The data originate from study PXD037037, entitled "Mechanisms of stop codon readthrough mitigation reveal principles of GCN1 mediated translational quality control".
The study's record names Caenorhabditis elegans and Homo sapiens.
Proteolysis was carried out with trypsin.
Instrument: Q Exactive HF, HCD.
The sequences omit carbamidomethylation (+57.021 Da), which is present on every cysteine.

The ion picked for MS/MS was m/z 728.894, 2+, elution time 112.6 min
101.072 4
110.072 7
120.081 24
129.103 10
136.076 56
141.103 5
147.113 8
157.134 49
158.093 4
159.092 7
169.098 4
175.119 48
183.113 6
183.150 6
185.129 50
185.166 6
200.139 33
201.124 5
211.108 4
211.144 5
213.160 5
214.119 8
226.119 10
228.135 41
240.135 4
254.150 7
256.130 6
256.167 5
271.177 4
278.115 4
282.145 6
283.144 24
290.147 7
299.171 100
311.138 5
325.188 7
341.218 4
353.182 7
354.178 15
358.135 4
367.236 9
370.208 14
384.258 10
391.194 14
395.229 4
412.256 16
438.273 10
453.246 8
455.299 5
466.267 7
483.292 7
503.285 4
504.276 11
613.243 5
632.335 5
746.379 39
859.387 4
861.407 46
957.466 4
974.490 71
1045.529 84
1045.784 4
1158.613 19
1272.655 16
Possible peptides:
1) ALNLALDNQLTDR: almost certain, 99%
Matched intensity: 69% | Backbone bonds with an ion: 11 of 12 | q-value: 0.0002 | Protein match: EGF-like domain-containing protein (kola-2, Q21850) | Location: 1098-1110 | Taxon: Caenorhabditis elegans | Precursor neutral mass: 1455.773 Da | Order not fixed by the main ion series: A1-L2
Peak assignments: 175.12 -> y1, 290.15 -> y2, 391.19 -> y3, 504.28 -> y4, 632.34 -> y5, 746.38 -> y6, 861.41 -> y7, 974.49 -> y8, 1045.53 -> y9, 1158.61 -> y10, 1272.66 -> y11, 185.13 -> b2, 299.17 -> b3, 412.26 -> b4, 483.29 -> b5, 158.09 -> y1-NH3, 957.47 -> y8-NH3, 282.15 -> b3-NH3, 395.23 -> b4-NH3, 466.27 -> b5-NH3, 157.13 -> a2, 271.18 -> a3, 384.26 -> a4, 455.30 -> a5, 200.14 -> internal LN-CO, 228.14 -> internal LN, 341.22 -> internal LNL, 358.14 -> internal DNQ, 101.07 -> imm. Q